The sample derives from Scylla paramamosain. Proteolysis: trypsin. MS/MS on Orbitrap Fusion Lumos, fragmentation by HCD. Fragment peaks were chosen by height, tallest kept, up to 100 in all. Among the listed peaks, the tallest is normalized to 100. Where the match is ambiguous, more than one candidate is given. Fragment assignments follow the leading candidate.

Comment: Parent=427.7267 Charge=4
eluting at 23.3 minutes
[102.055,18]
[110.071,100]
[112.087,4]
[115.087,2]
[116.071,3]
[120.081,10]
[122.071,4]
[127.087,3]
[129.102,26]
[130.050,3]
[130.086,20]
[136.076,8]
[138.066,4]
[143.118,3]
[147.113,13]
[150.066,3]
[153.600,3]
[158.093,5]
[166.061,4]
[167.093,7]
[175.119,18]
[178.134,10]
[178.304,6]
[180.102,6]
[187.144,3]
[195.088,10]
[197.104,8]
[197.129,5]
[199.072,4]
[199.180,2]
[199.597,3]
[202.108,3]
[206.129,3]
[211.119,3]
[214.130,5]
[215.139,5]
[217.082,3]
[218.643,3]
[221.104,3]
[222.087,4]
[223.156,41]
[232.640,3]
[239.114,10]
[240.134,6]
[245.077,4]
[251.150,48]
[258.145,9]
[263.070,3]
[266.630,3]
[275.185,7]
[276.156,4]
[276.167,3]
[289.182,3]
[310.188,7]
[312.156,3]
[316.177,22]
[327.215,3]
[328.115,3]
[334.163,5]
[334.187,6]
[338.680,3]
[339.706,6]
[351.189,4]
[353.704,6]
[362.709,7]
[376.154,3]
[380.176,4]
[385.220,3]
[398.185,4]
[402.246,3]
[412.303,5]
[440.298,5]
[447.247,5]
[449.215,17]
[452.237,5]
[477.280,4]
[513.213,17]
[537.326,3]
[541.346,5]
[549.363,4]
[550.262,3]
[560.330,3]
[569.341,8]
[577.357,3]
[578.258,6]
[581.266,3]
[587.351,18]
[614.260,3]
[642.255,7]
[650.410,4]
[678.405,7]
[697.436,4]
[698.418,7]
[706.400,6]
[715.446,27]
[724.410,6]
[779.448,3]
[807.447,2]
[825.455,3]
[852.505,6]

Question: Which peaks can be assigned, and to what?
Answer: 147.113 y1+ +K, 276.156 y2+ +E, 715.446 y6+, 852.505 y7+ +H, 477.280 y8++ +T, 251.150 b2+ +HL, 398.185 b3+ +M(ox), 199.597 b3++, 513.213 b4+ +D, 642.255 b5+ +E, 129.102 y1-H2O+, 130.086 y1-NH3+, 258.145 y2-H2O+, 697.436 y6-H2O+, 698.418 y6-NH3+, 334.187 b3-CH4SO+, 380.176 b3-H2O+, 449.215 b4-CH4SO+, 578.258 b5-CH4SO+, 223.156 a2+, 614.260 a5+, 167.093 internal-HG-CO, 187.144 internal-LT-CO, 195.088 internal-HG, 197.129 internal-LT-H2O, 211.119 internal-TH-CO, 214.130 internal-GR, 215.139 internal-LT, 217.082 internal-DE-CO, 221.104 internal-TH-H2O, 239.114 internal-TH, 245.077 internal-DE, 263.070 internal-M(ox)D, 327.215 internal-GRL, 351.189 internal-HGR, 376.154 internal-LM(ox)D, 440.298 internal-GRLL, 452.237 internal-THGR, 102.055 Imm-E, 110.071 Imm-H, 112.087 Imm-R-NH3

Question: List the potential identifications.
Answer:
1) HLM(ox)DELTHGRLLEK	0.99

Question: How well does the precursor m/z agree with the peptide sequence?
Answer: We calculate m/z 427.7266, so the error is +0.2 ppm.

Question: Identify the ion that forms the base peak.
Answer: The ion observed at m/z 110.071 is Imm-H. It represents the immonium ion of histidine.

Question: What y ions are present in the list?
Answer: y1, y2, y6, y7 and y8.

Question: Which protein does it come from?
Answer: Cryptocyanin (O3P69_003805, A0AAW0UDB6), residues 79 to 92; the same sequence is also encoded elsewhere (other genes: 7).